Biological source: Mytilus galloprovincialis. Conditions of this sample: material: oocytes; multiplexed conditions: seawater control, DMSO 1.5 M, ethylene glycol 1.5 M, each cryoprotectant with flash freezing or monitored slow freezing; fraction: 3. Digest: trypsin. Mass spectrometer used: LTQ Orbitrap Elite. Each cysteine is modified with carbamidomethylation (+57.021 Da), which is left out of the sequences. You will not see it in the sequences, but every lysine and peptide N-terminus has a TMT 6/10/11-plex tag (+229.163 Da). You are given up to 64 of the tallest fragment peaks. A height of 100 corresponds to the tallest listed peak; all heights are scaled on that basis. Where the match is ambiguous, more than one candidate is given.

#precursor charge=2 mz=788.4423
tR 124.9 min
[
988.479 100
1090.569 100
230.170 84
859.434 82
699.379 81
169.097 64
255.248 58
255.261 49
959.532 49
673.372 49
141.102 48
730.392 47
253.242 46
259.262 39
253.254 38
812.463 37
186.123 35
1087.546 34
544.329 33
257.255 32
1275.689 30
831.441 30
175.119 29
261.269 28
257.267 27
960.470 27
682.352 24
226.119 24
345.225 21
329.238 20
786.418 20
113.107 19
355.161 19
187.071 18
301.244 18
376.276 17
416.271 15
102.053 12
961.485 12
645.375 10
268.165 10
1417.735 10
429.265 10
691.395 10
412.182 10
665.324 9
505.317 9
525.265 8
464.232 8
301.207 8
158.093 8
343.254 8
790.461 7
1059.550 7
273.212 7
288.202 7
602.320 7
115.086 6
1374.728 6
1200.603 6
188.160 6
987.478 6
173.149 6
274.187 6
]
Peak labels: imm E = 102.053; tag ion = 230.170; a1 = 273.212; b1 = 301.207; y1 = 376.276; b2 = 429.265; y2 = 505.317; y3 = 691.395; b5 = 786.418; y4 = 790.461; b8 = 1200.603; y8 = 1275.689
Suggested sequence: AQLEDVWEK (0.90)
PTMs: only the fixed ones
Chemical formula: C66[13C]8H116N14[15N]2O21
Calculated monoisotopic mass: 1574.8710 Da
Precursor mass error: -0.6 ppm
Intensity explained: 13%
Backbone bonds with an ion: 6 of 8
Neutral mass: 1574.870 Da
Residues the ladder does not order: L3-D5